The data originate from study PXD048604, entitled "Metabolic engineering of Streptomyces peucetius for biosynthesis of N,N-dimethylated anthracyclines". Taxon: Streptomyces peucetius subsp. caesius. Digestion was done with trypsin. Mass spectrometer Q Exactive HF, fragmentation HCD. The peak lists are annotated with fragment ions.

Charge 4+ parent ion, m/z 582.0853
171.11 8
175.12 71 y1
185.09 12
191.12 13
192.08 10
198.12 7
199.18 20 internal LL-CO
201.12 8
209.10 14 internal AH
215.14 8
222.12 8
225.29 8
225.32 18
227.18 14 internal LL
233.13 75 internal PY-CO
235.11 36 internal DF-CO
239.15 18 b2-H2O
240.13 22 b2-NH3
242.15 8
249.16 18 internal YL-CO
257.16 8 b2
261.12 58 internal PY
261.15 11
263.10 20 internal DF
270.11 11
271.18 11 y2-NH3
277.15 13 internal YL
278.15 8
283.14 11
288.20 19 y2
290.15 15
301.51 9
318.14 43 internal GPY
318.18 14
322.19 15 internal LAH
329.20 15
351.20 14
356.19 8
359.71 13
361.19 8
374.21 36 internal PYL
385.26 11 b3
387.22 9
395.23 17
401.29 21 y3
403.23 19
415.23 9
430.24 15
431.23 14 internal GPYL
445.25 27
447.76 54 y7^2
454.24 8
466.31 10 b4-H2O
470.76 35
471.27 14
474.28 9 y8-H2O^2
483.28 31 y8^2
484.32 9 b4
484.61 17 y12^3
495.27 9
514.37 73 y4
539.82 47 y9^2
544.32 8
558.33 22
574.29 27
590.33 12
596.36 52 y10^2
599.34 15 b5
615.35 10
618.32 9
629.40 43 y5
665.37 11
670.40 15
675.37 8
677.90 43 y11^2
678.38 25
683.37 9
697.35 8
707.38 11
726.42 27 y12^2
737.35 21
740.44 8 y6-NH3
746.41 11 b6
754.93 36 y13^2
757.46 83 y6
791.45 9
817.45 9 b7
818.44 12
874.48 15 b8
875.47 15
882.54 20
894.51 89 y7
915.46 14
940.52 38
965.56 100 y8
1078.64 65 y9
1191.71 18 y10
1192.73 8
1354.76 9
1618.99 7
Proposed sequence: KQKVDFAGPYLLAHQDLLIR (high)
Modified residues: none | Formula: C108H173N29O28 | Mass error: +5.0 ppm | Bond coverage: 18 of 19 | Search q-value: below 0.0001 | Precursor neutral mass: 2324.312 Da | Order taken from the database: K1-Q2